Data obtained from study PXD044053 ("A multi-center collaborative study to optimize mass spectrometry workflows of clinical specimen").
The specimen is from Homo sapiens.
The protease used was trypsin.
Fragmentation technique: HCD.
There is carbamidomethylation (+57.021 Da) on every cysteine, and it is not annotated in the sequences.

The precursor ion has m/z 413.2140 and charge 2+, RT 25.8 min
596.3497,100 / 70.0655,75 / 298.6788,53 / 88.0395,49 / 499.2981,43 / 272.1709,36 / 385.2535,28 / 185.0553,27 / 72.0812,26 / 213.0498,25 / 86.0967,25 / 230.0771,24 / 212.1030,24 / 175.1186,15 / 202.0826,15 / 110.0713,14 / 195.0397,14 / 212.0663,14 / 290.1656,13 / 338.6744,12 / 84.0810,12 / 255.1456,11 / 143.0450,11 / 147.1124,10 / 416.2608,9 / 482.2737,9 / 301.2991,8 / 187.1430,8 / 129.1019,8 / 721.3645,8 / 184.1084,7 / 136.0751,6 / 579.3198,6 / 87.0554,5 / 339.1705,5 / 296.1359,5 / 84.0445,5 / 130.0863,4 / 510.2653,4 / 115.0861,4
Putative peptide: DNPNLPR (99%)
Elemental formula: C34H56N12O12
Calculated monoisotopic mass: 824.4141 Da
Error: -0.7 ppm
Share of listed intensity explained: 74%
Bond coverage: 5 of 6
Species: Homo sapiens
Peaks accounted for:
596.3497,100 [y5] / 70.0655,75 [P immonium] / 298.6788,53 [y5 2+] / 88.0395,49 [a1] / 499.2981,43 [y4] / 272.1709,36 [y2] / 385.2535,28 [y3] / 185.0553,27 [?] / 72.0812,26 [?] / 213.0498,25 [b2-NH3] / 86.0967,25 [L/I immonium] / 230.0771,24 [b2] / 212.1030,24 [int(NP)] / 175.1186,15 [y1] / 202.0826,15 [a2] / 110.0713,14 [?] / 195.0397,14 [?] / 212.0663,14 [b2-H2O] / 290.1656,13 [y5-NH3 2+] / 338.6744,12 [?] / 84.0810,12 [?] / 255.1456,11 [y2-NH3] / 143.0450,11 [?] / 147.1124,10 [?] / 416.2608,9 [?] / 482.2737,9 [y4-NH3] / 301.2991,8 [?] / 187.1430,8 [?] / 129.1019,8 [?] / 721.3645,8 [?] / 184.1084,7 [int(NP-CO)] / 136.0751,6 [?] / 579.3198,6 [y5-NH3] / 87.0554,5 [N immonium] / 339.1705,5 [?] / 296.1359,5 [?] / 84.0445,5 [?] / 130.0863,4 [?] / 510.2653,4 [?] / 115.0861,4 [?]